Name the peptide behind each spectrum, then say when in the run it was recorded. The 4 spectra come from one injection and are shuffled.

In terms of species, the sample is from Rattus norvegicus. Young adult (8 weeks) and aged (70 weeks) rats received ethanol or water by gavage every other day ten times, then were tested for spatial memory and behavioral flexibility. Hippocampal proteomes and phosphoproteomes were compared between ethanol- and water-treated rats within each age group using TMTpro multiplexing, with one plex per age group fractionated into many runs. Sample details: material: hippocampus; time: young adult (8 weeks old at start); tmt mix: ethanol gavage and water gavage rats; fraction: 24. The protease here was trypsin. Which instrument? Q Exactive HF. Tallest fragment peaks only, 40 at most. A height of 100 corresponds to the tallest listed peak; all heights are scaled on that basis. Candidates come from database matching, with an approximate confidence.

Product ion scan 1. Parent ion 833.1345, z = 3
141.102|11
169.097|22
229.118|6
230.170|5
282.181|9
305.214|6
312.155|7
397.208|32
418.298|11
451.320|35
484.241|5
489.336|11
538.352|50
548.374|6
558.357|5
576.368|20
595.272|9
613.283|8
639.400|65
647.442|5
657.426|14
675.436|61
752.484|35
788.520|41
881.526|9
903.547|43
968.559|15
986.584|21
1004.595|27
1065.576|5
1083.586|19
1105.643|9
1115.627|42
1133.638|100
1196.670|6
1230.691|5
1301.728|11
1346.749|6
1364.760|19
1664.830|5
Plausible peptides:
- [+304.2071]-LASVLN[+0.9840]TEPALDSELTSK[+304.2071]	near certain
Explained peaks:
141.102|11 [internal-PA-CO]
169.097|22 [internal-PA]
229.118|6 [internal-LN[+0.9840]]
230.170|5 [n/a]
282.181|9 [internal-PAL]
305.214|6 [whole tag]
312.155|7 [n/a]
397.208|32 [internal-PALD]
418.298|11 [b1]
451.320|35 [y1]
484.241|5 [internal-PALDS]
489.336|11 [b2]
538.352|50 [y2]
548.374|6 [a3]
558.357|5 [b3-H2O]
576.368|20 [b3]
595.272|9 [n/a]
613.283|8 [internal-PALDSE]
639.400|65 [y3]
647.442|5 [a4]
657.426|14 [b4-H2O]
675.436|61 [b4]
752.484|35 [y4]
788.520|41 [b5]
881.526|9 [y5]
903.547|43 [b6]
968.559|15 [y6]
986.584|21 [b7-H2O]
1004.595|27 [b7]
1065.576|5 [y7-H2O]
1083.586|19 [y7]
1105.643|9 [a8]
1115.627|42 [b8-H2O]
1133.638|100 [b8]
1196.670|6 [y8]
1230.691|5 [b9]
1301.728|11 [b10]
1346.749|6 [y10-H2O]
1364.760|19 [y10]
1664.830|5 [n/a]
tR = 91.8 min

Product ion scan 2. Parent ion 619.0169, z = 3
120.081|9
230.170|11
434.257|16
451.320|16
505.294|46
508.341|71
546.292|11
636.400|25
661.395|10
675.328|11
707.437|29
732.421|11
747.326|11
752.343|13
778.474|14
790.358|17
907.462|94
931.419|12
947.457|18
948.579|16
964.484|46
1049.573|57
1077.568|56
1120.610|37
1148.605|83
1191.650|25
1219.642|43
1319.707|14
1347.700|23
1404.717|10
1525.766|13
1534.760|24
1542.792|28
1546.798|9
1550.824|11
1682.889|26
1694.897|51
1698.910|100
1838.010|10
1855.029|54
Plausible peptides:
- [+304.2071]-RAEMN[+0.9840]GLAAQGK[+304.2071]	near certain
Explained peaks:
120.081|9 [n/a]
230.170|11 [n/a]
434.257|16 [n/a]
451.320|16 [y1]
505.294|46 [n/a]
508.341|71 [y2]
546.292|11 [n/a]
636.400|25 [y3]
661.395|10 [b3]
675.328|11 [n/a]
707.437|29 [y4]
732.421|11 [n/a]
747.326|11 [n/a]
752.343|13 [n/a]
778.474|14 [y5]
790.358|17 [n/a]
907.462|94 [b5]
931.419|12 [n/a]
947.457|18 [b6-NH3]
948.579|16 [y7]
964.484|46 [b6]
1049.573|57 [a7]
1077.568|56 [b7]
1120.610|37 [a8]
1148.605|83 [b8]
1191.650|25 [a9]
1219.642|43 [b9]
1319.707|14 [a10]
1347.700|23 [b10]
1404.717|10 [b11]
1525.766|13 [n/a]
1534.760|24 [n/a]
1542.792|28 [n/a]
1546.798|9 [n/a]
1550.824|11 [n/a]
1682.889|26 [n/a]
1694.897|51 [n/a]
1698.910|100 [n/a]
1838.010|10 [n/a]
1855.029|54 [precursor]
tR = 38.5 min

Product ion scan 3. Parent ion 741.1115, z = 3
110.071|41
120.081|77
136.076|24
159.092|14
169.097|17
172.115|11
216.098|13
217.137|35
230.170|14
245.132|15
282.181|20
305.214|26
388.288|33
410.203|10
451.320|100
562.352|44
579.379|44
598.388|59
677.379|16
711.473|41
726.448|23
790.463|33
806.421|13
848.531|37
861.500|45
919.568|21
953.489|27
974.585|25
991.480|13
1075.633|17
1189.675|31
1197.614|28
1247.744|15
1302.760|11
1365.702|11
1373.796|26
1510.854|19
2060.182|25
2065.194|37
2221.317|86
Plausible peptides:
- [+304.2071]-SAVK[+100.0160]ALTGGIAHLFK[+304.2071]	very likely
Explained peaks:
110.071|41 [imm(H)]
120.081|77 [imm(F)]
136.076|24 [n/a]
159.092|14 [n/a]
169.097|17 [n/a]
172.115|11 [n/a]
216.098|13 [internal-TGG]
217.137|35 [n/a]
230.170|14 [n/a]
245.132|15 [n/a]
282.181|20 [n/a]
305.214|26 [whole tag]
388.288|33 [n/a]
410.203|10 [n/a]
451.320|100 [y1]
562.352|44 [b3]
579.379|44 [n/a]
598.388|59 [y2]
677.379|16 [n/a]
711.473|41 [y3]
726.448|23 [n/a]
790.463|33 [b4]
806.421|13 [n/a]
848.531|37 [y4]
861.500|45 [b5]
919.568|21 [y5]
953.489|27 [n/a]
974.585|25 [b6]
991.480|13 [n/a]
1075.633|17 [b7]
1189.675|31 [b9]
1197.614|28 [n/a]
1247.744|15 [y9]
1302.760|11 [b10]
1365.702|11 [n/a]
1373.796|26 [b11]
1510.854|19 [b12]
2060.182|25 [n/a]
2065.194|37 [n/a]
2221.317|86 [precursor]
tR = 91.6 min

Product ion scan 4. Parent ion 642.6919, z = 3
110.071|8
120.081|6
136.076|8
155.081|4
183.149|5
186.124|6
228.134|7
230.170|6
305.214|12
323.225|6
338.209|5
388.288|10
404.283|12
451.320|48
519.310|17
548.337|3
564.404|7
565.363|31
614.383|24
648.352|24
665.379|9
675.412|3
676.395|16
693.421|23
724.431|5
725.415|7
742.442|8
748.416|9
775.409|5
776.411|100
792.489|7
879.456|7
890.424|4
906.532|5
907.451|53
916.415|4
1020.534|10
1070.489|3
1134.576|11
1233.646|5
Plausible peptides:
- [+304.2071]-VDEQMLNVQNK[+304.2071]	near certain
Explained peaks:
110.071|8 [n/a]
120.081|6 [n/a]
136.076|8 [n/a]
155.081|4 [n/a]
183.149|5 [n/a]
186.124|6 [n/a]
228.134|7 [internal-LN]
230.170|6 [n/a]
305.214|12 [whole tag]
323.225|6 [n/a]
338.209|5 [n/a]
388.288|10 [n/a]
404.283|12 [b1]
451.320|48 [y1]
519.310|17 [b2]
548.337|3 [y2-NH3]
564.404|7 [n/a]
565.363|31 [y2]
614.383|24 [n/a]
648.352|24 [b3]
665.379|9 [n/a]
675.412|3 [y3-H2O]
676.395|16 [y3-NH3]
693.421|23 [y3]
724.431|5 [n/a]
725.415|7 [n/a]
742.442|8 [n/a]
748.416|9 [a4]
775.409|5 [n/a]
776.411|100 [b4]
792.489|7 [y4]
879.456|7 [a5]
890.424|4 [b5-NH3]
906.532|5 [y5]
907.451|53 [b5]
916.415|4 [n/a]
1020.534|10 [b6]
1070.489|3 [n/a]
1134.576|11 [b7]
1233.646|5 [b8]
tR = 61.1 min